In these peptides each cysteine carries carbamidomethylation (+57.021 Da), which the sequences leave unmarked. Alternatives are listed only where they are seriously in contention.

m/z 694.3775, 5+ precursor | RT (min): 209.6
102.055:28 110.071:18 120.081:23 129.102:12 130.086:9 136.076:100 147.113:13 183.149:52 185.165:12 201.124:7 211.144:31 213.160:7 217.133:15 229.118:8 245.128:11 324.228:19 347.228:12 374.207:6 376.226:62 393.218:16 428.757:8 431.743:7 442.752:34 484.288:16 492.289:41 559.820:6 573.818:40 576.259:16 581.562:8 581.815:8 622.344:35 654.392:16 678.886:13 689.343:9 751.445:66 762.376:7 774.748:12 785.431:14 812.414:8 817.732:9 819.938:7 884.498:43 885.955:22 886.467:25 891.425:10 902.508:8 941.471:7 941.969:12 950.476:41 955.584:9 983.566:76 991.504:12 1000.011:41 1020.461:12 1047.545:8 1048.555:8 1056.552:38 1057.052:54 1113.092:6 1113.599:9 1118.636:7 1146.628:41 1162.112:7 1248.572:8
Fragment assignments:
y1 +K	147.113
y3 +SL	347.228
y4 +H	484.288
y6 +GI	654.392
y7 +P	751.445
y7 2+	376.226
y14 2+	812.414
y15 2+ +F	885.955
y16 2+ +E	950.476
y17 2+ +V	1000.011
y18 2+ +L	1056.552
y19 2+ +I	1113.092
y20 3+ +P	774.748
b2 +PF	245.128
b7	785.431
b7 2+	393.218
b8 +V	884.498
b8 2+	442.752
b9 +V	983.566
b9 2+	492.289
b10 +Y	1146.628
b10 2+	573.818
b11 2+ +P	622.344
b12 2+ +I	678.886
y1-H2O	129.102
y1-NH3	130.086
y8-H2O 2+	431.743
y16-H2O 2+	941.471
y16-NH3 2+	941.969
y18-H2O 2+	1047.545
a2	217.133
a10	1118.636
PI-CO internal	183.149
LV-CO internal	185.165
SL internal	201.124
PI internal	211.144
LV internal	213.160
VE internal	229.118
PIL internal	324.228
YPI internal	374.207
immonium E	102.055
immonium H	110.071
immonium F	120.081
immonium Y	136.076
y18 2+ isotope	1057.052
y19 2+ isotope	1113.599
Putative IDs:
1) PFVVRDAVVYPILVEFTREVEEEPGIHSLK: 0.99
Chemical formula: C161H251N39O46
Bonds covered: 16 of 29
Protein match: Hypoxia up-regulated protein 1 (HYOU1, Q9Y4L1)
Position in protein: 434-463
Precursor neutral mass: 3466.851 Da

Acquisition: Sample species: Homo sapiens. Conditions of this sample: method: Q Exactive, LC-MS/MS. The protein sample was treated with trypsin for digestion. Fragmentation | HCD.